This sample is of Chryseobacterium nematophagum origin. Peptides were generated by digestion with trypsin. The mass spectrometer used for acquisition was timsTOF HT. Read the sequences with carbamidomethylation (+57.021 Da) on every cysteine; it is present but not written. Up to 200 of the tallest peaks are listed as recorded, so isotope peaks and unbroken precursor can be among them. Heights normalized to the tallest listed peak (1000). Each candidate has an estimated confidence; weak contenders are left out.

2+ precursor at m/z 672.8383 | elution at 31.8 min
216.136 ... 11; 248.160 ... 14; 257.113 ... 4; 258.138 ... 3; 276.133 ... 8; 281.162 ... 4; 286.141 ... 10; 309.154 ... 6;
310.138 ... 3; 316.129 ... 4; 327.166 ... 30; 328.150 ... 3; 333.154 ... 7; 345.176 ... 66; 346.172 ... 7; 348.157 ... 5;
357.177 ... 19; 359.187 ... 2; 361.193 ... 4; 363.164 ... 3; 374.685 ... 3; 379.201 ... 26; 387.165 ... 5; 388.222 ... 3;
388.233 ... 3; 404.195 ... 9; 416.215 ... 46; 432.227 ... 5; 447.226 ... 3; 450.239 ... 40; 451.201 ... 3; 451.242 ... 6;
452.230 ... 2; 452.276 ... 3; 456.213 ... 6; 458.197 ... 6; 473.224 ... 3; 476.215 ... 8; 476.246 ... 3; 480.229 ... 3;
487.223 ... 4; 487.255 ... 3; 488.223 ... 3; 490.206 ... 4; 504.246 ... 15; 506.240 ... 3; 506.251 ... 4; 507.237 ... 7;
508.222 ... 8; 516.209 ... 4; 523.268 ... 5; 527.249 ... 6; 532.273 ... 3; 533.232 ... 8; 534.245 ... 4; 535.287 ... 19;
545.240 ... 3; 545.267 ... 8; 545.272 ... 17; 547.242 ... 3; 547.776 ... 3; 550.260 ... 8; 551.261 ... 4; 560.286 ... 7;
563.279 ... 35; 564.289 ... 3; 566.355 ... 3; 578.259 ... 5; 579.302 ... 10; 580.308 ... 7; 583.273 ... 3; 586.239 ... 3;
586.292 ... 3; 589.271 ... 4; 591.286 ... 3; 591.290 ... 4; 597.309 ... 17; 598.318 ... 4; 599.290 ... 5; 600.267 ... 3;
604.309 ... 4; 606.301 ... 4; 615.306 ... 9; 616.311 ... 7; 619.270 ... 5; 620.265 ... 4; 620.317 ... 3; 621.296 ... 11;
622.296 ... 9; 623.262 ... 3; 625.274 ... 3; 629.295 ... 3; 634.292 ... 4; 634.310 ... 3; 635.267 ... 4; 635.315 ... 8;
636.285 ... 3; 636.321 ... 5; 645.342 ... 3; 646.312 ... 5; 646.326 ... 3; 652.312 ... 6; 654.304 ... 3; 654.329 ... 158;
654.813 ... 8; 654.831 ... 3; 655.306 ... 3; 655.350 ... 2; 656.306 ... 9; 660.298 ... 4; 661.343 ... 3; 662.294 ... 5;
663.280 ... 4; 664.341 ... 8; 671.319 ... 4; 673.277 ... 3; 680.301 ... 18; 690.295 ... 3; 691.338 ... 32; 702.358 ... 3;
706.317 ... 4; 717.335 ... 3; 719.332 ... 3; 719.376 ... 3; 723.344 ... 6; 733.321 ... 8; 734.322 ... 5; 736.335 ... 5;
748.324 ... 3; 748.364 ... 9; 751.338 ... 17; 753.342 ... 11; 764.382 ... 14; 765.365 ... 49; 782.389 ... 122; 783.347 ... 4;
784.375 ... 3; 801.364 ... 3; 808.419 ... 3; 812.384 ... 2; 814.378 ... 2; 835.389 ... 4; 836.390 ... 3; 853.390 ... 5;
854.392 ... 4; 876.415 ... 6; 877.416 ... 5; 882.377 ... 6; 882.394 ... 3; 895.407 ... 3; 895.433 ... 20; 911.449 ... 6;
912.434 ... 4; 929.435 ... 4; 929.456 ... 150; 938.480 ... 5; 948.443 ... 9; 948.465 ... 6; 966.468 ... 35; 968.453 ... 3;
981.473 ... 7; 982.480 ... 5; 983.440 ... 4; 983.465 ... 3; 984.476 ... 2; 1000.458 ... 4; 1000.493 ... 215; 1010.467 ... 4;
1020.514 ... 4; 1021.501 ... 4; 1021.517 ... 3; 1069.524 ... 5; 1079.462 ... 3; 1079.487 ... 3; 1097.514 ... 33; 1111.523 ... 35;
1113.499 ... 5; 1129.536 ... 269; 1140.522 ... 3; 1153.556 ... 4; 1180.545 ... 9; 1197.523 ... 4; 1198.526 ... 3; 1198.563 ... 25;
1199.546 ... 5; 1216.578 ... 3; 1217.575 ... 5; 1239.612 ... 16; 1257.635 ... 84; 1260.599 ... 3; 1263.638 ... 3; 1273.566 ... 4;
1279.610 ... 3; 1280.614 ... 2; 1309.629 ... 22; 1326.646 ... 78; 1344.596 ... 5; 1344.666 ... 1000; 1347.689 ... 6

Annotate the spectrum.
[(248.160, "y2 +TK"), (379.201, "y3 +M"), (450.239, "y4 +A"), (597.309, "y5 +F"), (654.329, "y6 +G"), (782.389, "y7 +Q"), (929.456, "y8 +F"), (1000.493, "y9 +A"), (1129.536, "y10 +E"), (1257.635, "y11 +K"), (216.136, "b2 +SK"), (345.176, "b3 +E"), (416.215, "b4 +A"), (563.279, "b5 +F"), (691.338, "b6 +Q"), (346.172, "b6 2+"), (748.364, "b7 +G"), (374.685, "b7 2+"), (895.433, "b8 +F"), (966.468, "b9 +A"), (1097.514, "b10 +M"), (1198.563, "b11 +T"), (361.193, "y3-H2O"), (432.227, "y4-H2O"), (579.302, "y5-H2O"), (764.382, "y7-H2O"), (765.365, "y7-NH3"), (911.449, "y8-H2O"), (912.434, "y8-NH3"), (983.465, "y9-NH3"), (1111.523, "y10-H2O"), (1239.612, "y11-H2O"), (620.317, "y11-H2O 2+"), (327.166, "b3-H2O"), (328.150, "b3-NH3"), (545.272, "b5-H2O"), (948.465, "b9-H2O"), (1079.487, "b10-H2O"), (1180.545, "b11-H2O"), (388.222, "a4"), (535.287, "a5"), (938.480, "a9"), (1344.666, "precursor"), (276.133, "internal-FQ"), (333.154, "internal-FQG"), (348.157, "internal-EAF"), (404.195, "internal-AFQG"), (451.201, "internal-FAMT"), (476.215, "internal-EAFQ"), (480.229, "internal-FQGF"), (451.242, "y4 isotope"), (580.308, "y5-H2O isotope"), (598.318, "y5 isotope"), (984.476, "y9-NH3 isotope")]

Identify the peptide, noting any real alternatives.
SKEAFQGFAMTK
Reliability: high
Alternative assignments: -

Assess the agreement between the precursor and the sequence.
Calculated m/z 672.8345 implies an error of +5.7 ppm.

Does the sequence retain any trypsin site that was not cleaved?
1: after K2.

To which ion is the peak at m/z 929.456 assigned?
The identity of the m/z 929.456 peak is y8: the last 8 residues (FQGFAMTK), charge 1+.

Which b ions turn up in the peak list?
b2, b3, b4, b5, b6, b7, b8, b9, b10 and b11.